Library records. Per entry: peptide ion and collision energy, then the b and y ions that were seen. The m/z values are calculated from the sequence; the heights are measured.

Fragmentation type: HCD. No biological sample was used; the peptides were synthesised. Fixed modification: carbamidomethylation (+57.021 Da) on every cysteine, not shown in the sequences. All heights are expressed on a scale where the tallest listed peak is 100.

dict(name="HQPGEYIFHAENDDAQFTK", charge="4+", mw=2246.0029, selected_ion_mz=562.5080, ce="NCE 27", peaks=[(147.113, 14, "y1"), (210.603, 10, "b4 2+"), (248.160, 16, "y2"), (262.147, 3, "y4 2+"), (266.125, 81, "b2"), (275.124, 4, "b5 2+"), (297.666, 5, "y5 2+"), (356.656, 8, "b6 2+"), (395.229, 43, "y3"), (412.693, 3, "y7 2+"), (420.199, 24, "b4"), (513.560, 3, "b13 3+"), (523.287, 42, "y4"), (549.242, 66, "b5"), (551.902, 3, "b14 3+"), (555.262, 9, "b9 2+"), (590.780, 12, "b10 2+"), (594.325, 58, "y5"), (638.284, 21, "y11 2+"), (655.302, 31, "b11 2+"), (709.352, 34, "y6"), (711.818, 36, "y12 2+"), (712.305, 100, "b6"), (768.360, 29, "y13 2+"), (769.837, 44, "b13 2+"), (824.378, 10, "y7"), (825.389, 4, "b7"), (827.350, 67, "b14 2+"), (849.892, 25, "y14 2+"), (862.869, 9, "b15 2+"), (914.413, 4, "y15 2+"), (926.898, 11, "b16 2+"), (1138.501, 9, "y10")])

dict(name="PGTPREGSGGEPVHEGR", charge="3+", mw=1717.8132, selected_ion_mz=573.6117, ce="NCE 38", peaks=[(155.081, 34, "b2"), (175.119, 19, "y1"), (181.095, 7, "y3 2+"), (232.140, 65, "y2"), (249.625, 60, "y4 2+"), (256.129, 14, "b3"), (299.159, 7, "y5 2+"), (347.685, 41, "y6 2+"), (361.183, 43, "y3"), (448.715, 2, "b10 2+"), (498.242, 97, "y4"), (513.236, 13, "b11 2+"), (541.255, 2, "y11 2+"), (561.762, 8, "b12 2+"), (597.310, 40, "y5"), (694.363, 100, "y6"), (732.353, 37, "y14 2+"), (782.877, 11, "y15 2+"), (811.388, 69, "y16 2+"), (839.401, 2, "b9"), (880.427, 9, "y8"), (896.422, 27, "b10"), (937.449, 3, "y9"), (1025.465, 63, "b11"), (1210.545, 3, "y12"), (1221.586, 6, "b13")])

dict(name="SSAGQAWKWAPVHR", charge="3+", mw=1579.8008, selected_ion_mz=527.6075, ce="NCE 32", peaks=[(175.071, 22, "b2"), (175.119, 21, "y1"), (254.653, 22, "y4 2+"), (290.172, 2, "y5 2+"), (303.130, 1, "b4"), (312.178, 9, "y2"), (383.211, 1, "y6 2+"), (411.246, 6, "y3"), (431.188, 3, "b5"), (447.259, 10, "y7 2+"), (502.226, 4, "b6"), (508.299, 100, "y4"), (537.262, 1, "b10 2+"), (540.299, 6, "y8 2+"), (575.817, 11, "y9 2+"), (579.336, 34, "y5"), (639.846, 4, "y10 2+"), (668.357, 40, "y11 2+"), (688.305, 4, "b7"), (703.876, 71, "y12 2+"), (747.392, 23, "y13 2+"), (765.415, 54, "y6"), (816.400, 4, "b8"), (893.510, 20, "y7"), (1002.479, 4, "b9"), (1073.516, 3, "b10"), (1079.590, 7, "y8"), (1150.627, 4, "y9")])

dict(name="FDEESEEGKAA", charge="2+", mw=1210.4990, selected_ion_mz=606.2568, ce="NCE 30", peaks=[(161.092, 20, "y2"), (263.103, 100, "b2"), (289.187, 9, "y3"), (346.208, 32, "y4"), (392.145, 35, "b3"), (475.251, 21, "y5"), (521.188, 17, "b4"), (561.733, 6, "b10 2+"), (604.294, 17, "y6"), (608.220, 4, "b5"), (691.326, 66, "y7"), (820.368, 30, "y8"), (949.411, 52, "y9"), (1051.422, 5, "b9"), (1064.438, 33, "y10")])

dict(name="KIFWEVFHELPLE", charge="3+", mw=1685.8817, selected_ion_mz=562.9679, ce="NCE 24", peaks=[(148.060, 81, "y1"), (242.186, 1, "b2"), (261.145, 5, "y2"), (358.197, 9, "y3"), (544.290, 2, "b8 2+"), (608.811, 20, "b9 2+"), (665.353, 100, "b10 2+"), (713.880, 46, "b11 2+"), (770.422, 66, "b12 2+")])

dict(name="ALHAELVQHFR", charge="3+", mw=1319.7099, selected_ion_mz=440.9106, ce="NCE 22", peaks=[(175.119, 6, "y1"), (185.128, 12, "b2"), (230.127, 12, "y3 2+"), (294.156, 9, "y4 2+"), (318.179, 3, "b6 2+"), (322.187, 41, "y2"), (343.690, 9, "y5 2+"), (367.713, 6, "b7 2+"), (393.224, 6, "b4"), (400.232, 12, "y6 2+"), (431.743, 3, "b8 2+"), (459.246, 47, "y3"), (464.754, 9, "y7 2+"), (500.272, 79, "y8 2+"), (522.267, 12, "b5"), (568.802, 100, "y9 2+"), (587.305, 38, "y4"), (635.351, 29, "b6"), (686.373, 6, "y5"), (734.420, 12, "b7")])

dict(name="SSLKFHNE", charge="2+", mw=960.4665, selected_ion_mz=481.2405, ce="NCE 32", peaks=[(148.060, 24, "y1"), (175.071, 62, "b2"), (262.103, 68, "y2"), (337.666, 23, "y5 2+"), (350.692, 34, "b6 2+"), (394.208, 24, "y6 2+"), (399.162, 87, "y3"), (407.714, 54, "b7 2+"), (437.725, 39, "y7 2+"), (546.231, 85, "y4"), (563.319, 24, "b5"), (674.326, 100, "y5"), (700.378, 46, "b6"), (787.410, 53, "y6")])